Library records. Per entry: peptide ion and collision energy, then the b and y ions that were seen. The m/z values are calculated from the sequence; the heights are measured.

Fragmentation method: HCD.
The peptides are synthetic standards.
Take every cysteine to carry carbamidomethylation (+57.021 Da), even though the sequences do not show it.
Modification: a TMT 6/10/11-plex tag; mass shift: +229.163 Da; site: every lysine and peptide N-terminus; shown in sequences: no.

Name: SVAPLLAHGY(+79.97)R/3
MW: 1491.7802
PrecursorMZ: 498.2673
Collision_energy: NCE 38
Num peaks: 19
175.119 6 y1
306.618 41 y4++
317.202 5 b1
342.137 10 y5++
398.679 4 y6++
416.271 18 b2
418.149 3 y2
475.170 44 y3
487.308 100 b3
503.747 2 y8++
584.361 7 b4
612.229 38 y4
683.266 39 y5
697.445 54 b5
796.350 15 y6
810.529 10 b6
881.566 5 b7
909.434 3 y7
1006.487 3 y8

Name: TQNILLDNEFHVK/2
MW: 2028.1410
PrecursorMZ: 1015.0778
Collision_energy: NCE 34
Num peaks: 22
331.218 24 b1
376.276 100 y1
459.276 27 b2
475.344 60 y2
573.319 46 b3
612.403 45 y3
686.403 62 b4
759.471 34 y4
777.909 20 b11++
799.488 49 b5
827.444 11 b12++
912.572 29 b6
1002.557 54 y6
1027.599 62 b7
1117.584 26 y7
1141.641 10 b8
1230.668 20 y8
1270.684 30 b9
1343.752 36 y9
1417.752 24 b10
1554.811 29 b11
1653.880 9 b12

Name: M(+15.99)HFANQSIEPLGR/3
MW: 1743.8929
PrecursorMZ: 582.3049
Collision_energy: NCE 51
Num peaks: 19
175.119 55 y1
221.642 3 y4++
232.140 23 y2
257.636 26 b2++
331.170 11 b3++
345.224 15 y3
366.689 6 b4++
377.206 68 b1
423.710 4 b5++
442.277 100 y4
514.265 86 b2
571.320 14 y5
661.333 5 b3
684.404 10 y6
732.370 2 b4
771.436 12 y7
846.413 2 b5
899.495 2 y8
1013.537 2 y9

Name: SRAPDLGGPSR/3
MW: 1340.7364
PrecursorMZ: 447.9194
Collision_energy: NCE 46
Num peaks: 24
175.119 87 y1
180.106 4 y3++
237.127 5 y5++
237.155 49 b2++
262.151 9 y2
272.674 4 b3++
317.202 17 b1
321.200 3 b4++
359.204 12 y3
378.714 100 b5++
416.225 19 y4
435.256 8 b6++
463.766 23 b7++
473.247 59 y5
492.277 29 b8++
584.320 3 b10++
586.331 76 y6
641.393 3 b4
701.358 19 y7
756.420 7 b5
798.410 20 y8
869.448 8 y9
926.526 3 b7
983.547 5 b8